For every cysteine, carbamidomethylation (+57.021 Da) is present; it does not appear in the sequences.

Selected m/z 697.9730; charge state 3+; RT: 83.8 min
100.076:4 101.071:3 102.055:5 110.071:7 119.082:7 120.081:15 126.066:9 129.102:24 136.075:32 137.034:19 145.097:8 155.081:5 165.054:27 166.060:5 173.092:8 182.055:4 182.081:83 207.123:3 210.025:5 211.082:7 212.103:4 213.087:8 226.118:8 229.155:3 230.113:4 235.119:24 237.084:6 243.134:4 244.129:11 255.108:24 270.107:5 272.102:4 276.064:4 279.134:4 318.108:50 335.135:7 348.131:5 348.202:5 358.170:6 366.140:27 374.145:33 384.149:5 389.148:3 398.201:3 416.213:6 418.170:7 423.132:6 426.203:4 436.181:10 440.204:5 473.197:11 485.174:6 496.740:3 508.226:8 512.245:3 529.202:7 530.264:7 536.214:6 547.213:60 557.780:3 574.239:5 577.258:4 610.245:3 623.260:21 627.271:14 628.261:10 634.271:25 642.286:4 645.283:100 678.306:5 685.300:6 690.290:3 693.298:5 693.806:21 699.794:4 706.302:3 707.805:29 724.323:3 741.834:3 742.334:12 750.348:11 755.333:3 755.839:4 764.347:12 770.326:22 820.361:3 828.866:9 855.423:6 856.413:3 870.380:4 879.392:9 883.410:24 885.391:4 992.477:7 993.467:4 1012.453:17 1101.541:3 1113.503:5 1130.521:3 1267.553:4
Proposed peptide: ATDKNDPHLCDFIETH(+15.99)Y - 0.90
Mods: oxidation on H16 | Calculated mass: 2090.9004 Da | Mass error: -1.5 ppm | Backbone bonds with an ion: 12 of 16 | Protein: Ferritin heavy chain (FTH1, P02794) | Residues: 122-138
Peak annotations: immonium E 102.055; immonium H 110.071; immonium F 120.081; immonium Y 136.075; a2 145.097; b2-H2O 155.081; b2 173.092; y1 182.081; int(PH-CO) 207.123; int(DP) 213.087; int(PH) 235.119; int(IE) 243.134; int(DK) 244.129; int(TH(+15.99)) 255.108; b3-H2O 270.107; int(CD) 276.064; y2 335.135; int(PHL) 348.202; int(DKN) 358.170; int(ETH(+15.99)-H2O) 366.140; int(ETH(+15.99)) 384.149; int(LCD) 389.148; b4-H2O 398.201; b4 416.213; y3-H2O 418.170; int(CDF) 423.132; y3 436.181; b8²⁺ 440.204; int(DKND) 473.197; b9²⁺ 496.740; b5-H2O 512.245; int(LCDF) 536.214; y4-H2O 547.213; int(PHLCD) 623.260; b6-H2O 627.271; b6-NH3 628.261; b11²⁺ 634.271; b6 645.283; y5 678.306; b12²⁺ 707.805; y11²⁺ 724.323; b7 742.334; b13-NH3²⁺ 755.839; b13²⁺ 764.347; int(PHLCDF) 770.326; b14-NH3²⁺ 820.361; b14²⁺ 828.866; b15-H2O²⁺ 870.380; b8 879.392; b9 992.477

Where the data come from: Taxonomy: Homo sapiens. Sarkosyl-insoluble filaments, HFIP disassembly, urea, reduction/alkylation, chymotrypsin digestion, STAGE-tip fractionation (5-60% MeCN), nanoLC C18, Q Exactive Plus, DDA top15. Sample conditions: material: prefrontal cortex, sarkosyl-insoluble filament extract; clinical group: FTLD-TDP type C; extract: sarkosyl-insoluble, chymotrypsin digest; fraction: 2. Enzyme: chymotrypsin. The instrument was Q Exactive Plus, and the fragmentation method was HCD.